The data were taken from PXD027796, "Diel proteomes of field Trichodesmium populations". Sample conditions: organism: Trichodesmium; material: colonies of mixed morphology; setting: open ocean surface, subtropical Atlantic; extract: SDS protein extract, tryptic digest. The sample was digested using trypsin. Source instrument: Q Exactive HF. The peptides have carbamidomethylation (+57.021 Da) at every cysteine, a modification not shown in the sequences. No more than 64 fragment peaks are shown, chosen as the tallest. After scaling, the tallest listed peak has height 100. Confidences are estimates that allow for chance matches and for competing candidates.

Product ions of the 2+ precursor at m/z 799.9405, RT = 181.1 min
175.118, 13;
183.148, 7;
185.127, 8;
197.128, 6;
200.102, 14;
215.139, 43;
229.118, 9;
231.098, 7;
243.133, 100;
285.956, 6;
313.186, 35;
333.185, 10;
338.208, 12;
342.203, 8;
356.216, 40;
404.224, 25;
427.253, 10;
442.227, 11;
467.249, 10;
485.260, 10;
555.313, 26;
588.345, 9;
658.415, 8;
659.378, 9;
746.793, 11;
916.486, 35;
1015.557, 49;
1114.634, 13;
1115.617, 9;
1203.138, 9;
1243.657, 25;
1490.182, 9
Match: EIIEVVEQAAIASAR (confidence 99%)
Formula: C69H119N19O24
Calculated monoisotopic mass: 1597.8675 Da
Error: -0.7 ppm
Intensity explained: 72%
Bond coverage: 10 of 14
Annotation:
ion	m/z
y1	175.118
internal AI	185.127
internal QA	200.102
a2	215.139
internal EV	229.118
b2	243.133
y3	333.185
b3-H2O	338.208
internal IEV	342.203
b3	356.216
y4	404.224
b4-H2O	467.249
b4	485.260
y6	588.345
y7	659.378
y9	916.486
y10	1015.557
y12	1243.657